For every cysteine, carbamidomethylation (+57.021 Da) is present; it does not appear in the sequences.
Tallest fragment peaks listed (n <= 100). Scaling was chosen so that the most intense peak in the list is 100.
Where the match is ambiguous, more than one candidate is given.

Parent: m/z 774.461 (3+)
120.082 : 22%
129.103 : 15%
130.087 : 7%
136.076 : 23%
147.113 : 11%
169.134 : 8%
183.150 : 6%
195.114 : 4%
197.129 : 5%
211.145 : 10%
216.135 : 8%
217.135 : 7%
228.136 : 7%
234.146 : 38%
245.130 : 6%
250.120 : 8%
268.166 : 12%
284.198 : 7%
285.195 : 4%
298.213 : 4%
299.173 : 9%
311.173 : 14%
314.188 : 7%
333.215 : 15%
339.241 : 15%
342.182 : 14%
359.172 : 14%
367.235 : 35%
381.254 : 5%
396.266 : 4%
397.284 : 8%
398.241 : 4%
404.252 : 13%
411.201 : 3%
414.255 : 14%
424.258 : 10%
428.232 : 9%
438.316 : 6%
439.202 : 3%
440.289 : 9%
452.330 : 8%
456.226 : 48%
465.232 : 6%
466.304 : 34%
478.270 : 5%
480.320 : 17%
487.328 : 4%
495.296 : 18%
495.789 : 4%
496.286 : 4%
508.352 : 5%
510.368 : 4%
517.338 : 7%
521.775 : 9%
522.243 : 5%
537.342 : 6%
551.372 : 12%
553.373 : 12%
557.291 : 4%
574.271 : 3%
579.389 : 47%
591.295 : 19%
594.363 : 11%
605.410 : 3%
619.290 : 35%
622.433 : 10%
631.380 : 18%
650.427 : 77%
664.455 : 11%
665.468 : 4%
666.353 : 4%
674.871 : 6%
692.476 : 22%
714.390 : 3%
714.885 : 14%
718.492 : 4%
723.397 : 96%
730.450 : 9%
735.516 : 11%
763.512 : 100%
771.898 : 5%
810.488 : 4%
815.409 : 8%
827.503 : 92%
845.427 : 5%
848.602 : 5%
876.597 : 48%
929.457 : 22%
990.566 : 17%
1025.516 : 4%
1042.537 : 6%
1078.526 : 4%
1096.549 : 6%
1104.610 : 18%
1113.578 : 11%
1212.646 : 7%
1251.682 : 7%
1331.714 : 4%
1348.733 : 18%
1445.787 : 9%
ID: IPLGVVLAIPPFNYPVNLAVSK - secure
Formula: C113H181N25O27
Calculated monoisotopic mass: 2320.3559 Da
Intensity explained: 75%
Bond coverage: 19 of 21
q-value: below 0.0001
Explained peaks: immonium F = 120.082, y1-H2O = 129.103, y1-NH3 = 130.087, immonium Y = 136.076, y1 = 147.113, internal-PV-CO = 169.134, a2 = 183.150, internal-PP = 195.114, internal-PV = 197.129, b2 = 211.145, y2-H2O = 216.135, internal-PF-CO = 217.135, internal-NL = 228.136, y2 = 234.146, internal-PF = 245.130, internal-PLG = 268.166, internal-VLA = 284.198, internal-LAI = 298.213, internal-NLA = 299.173, internal-PVN = 311.173, y3 = 333.215, internal-PPF = 342.182, internal-PFN = 359.172, internal-PLGV = 367.235, b4 = 381.254, internal-VLAI = 397.284, internal-VNLA = 398.241, y4 = 404.252, y8 2+ = 414.255, internal-PVNL = 424.258, internal-PPFN = 456.226, internal-PLGVV = 466.304, b5 = 480.320, internal-PVNLA = 495.296, y9 2+ = 495.789, y9 2+ 13C = 496.286, y5 = 517.338, b6 = 579.389, internal-PVNLAV = 594.363, internal-PPFNY = 619.290, y6 = 631.380, y12-NH3 2+ = 666.353, y12 2+ = 674.871, b7 = 692.476, y13-H2O 2+ = 714.390, y13-NH3 2+ = 714.885, y13 2+ = 723.397, y7 = 730.450, a8 = 735.516, b8 = 763.512, y8 = 827.503, a9 = 848.602, b9 = 876.597, y9 = 990.566, y10 = 1104.610, y11 = 1251.682, y12-NH3 = 1331.714, y12 = 1348.733, y13 = 1445.787

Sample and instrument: The sample was prepared from Arabidopsis thaliana. Recorded for this sample: strain: Col-0; genotype: wild type; material: seedlings (cotyledons); treatment: none (no lincomycin); time: 6 days after sowing; extract: soluble protein fraction. Protease: trypsin. Which instrument? Q Exactive.